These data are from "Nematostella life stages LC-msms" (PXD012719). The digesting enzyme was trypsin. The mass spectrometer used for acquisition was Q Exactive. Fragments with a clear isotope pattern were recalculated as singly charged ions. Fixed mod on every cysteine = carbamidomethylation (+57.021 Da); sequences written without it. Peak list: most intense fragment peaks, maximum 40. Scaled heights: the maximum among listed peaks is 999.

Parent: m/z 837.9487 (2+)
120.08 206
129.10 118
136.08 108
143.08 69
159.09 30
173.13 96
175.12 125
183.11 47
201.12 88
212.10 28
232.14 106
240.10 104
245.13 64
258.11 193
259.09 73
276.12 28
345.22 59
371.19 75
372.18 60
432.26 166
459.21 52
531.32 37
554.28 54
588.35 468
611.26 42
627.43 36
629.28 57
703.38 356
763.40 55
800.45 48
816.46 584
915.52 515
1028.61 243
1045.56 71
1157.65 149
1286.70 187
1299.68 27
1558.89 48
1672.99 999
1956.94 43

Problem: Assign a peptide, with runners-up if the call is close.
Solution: STSIEELVLDGVSLGR
Conf.: 99%

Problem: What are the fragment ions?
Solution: 175.12 y(1), 232.14 y(2), 345.22 y(3), 432.26 y(4), 531.32 y(5), 588.35 y(6), 703.38 y(7), 816.46 y(8), 915.52 y(9), 1028.61 y(10), 1157.65 y(11), 1286.70 y(12), 276.12 b(3), 258.11 b(3)-H2O, 371.19 b(4)-H2O, 629.28 b(6)-H2O, 173.13 int(SI-CO), 183.11 int(SI-H2O), 201.12 int(SI), 259.09 int(EE), 372.18 int(IEE), 459.21 int(SIEE)